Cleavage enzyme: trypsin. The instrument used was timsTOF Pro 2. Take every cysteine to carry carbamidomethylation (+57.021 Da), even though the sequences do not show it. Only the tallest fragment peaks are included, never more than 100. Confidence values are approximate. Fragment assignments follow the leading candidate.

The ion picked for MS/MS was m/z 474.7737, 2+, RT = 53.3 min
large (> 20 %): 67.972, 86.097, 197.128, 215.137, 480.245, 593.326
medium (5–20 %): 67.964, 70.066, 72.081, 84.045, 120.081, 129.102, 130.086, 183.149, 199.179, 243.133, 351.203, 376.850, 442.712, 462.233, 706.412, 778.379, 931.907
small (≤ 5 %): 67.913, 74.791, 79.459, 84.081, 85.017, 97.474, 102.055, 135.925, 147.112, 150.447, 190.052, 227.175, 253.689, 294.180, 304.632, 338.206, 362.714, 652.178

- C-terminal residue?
  That is lysine (K).

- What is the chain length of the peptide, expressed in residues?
  Residues: 8.

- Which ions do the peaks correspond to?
    147.112 y1 +K
  294.180 y2 +F
  351.203 y3 +G
  480.245 y4 +E
  593.326 y5 +I
  706.412 y6 +I
  243.133 b2 +EI
  129.102 y1-18
  130.086 y1-17
  462.233 y4-18
  338.206 b3-18
  102.055 a1
  215.137 a2
  199.179 int. II-28
  227.175 int. II
  84.045 immonium E-18
  84.081 immonium K-17
  86.097 immonium L/I
  120.081 immonium F

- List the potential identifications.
  EIIIEGFK
Assignment confidence: almost certain

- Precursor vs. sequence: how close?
  Expected m/z 474.7737; deviation +0.1 ppm.